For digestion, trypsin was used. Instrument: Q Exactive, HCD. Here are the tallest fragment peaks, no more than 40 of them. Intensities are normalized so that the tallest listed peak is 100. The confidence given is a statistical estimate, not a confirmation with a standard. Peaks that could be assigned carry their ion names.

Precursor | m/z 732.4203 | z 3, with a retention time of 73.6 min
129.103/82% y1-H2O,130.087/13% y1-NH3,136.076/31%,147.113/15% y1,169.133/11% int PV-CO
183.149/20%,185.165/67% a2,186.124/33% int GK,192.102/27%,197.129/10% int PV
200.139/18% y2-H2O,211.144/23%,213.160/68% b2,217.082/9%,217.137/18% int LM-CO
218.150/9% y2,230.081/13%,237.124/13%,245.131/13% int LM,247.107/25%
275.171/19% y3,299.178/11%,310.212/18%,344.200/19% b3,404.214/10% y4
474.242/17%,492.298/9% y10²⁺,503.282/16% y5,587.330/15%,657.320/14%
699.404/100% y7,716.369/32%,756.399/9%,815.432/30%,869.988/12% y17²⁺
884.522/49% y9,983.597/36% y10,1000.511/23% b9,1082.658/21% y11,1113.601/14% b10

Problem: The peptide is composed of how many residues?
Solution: 21 residues.

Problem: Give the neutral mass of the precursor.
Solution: 2194.239 Da, the result of (m/z minus 1.00728) times 3.

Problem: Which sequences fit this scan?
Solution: VLMINKDEGLVVGKPVVEGAK
ID confidence: high
Next best: none found

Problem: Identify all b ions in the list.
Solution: b2, b3, b9 and b10.

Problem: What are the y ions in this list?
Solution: y1, y2, y3, y4, y5, y7, y9, y10, y11 and y17.

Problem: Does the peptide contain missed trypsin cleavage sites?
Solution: After K6; 1 in total.